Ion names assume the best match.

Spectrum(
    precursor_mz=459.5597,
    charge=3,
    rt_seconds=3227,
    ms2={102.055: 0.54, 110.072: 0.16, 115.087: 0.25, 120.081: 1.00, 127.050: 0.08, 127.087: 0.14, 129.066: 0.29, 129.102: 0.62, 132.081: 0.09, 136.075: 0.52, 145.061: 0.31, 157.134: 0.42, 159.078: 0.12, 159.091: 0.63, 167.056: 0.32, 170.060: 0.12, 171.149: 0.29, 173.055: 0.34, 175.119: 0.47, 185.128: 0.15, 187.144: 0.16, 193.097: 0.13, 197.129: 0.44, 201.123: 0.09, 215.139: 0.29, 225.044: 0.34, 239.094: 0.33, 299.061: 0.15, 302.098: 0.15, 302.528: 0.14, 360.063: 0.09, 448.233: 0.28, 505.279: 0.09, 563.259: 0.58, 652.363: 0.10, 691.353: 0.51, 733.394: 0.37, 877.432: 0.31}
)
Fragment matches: 175.119 -> y1, 448.233 -> y3, 563.259 -> y4, 691.353 -> y5, 877.432 -> y6, 173.055 -> b2, 302.098 -> b3, 145.061 -> a2, 102.055 -> immonium E, 159.091 -> immonium W
Top candidate: DGEVVWKDLC(+57.02)R, probability 99%
Modifications: carbamidomethylation on C10 | Formula: C59H93N17O19S | Mass error: +1.3 ppm | Matched intensity: 36% | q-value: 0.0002 | Observed mass: 1375.657 Da

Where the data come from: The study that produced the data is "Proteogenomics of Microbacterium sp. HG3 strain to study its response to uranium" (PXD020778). Sampled organism(s): Microbacterium sp. Recorded for this sample: strain: HG3. Enzymatic digestion was performed using trypsin. For these measurements the instrument was Q Exactive HF.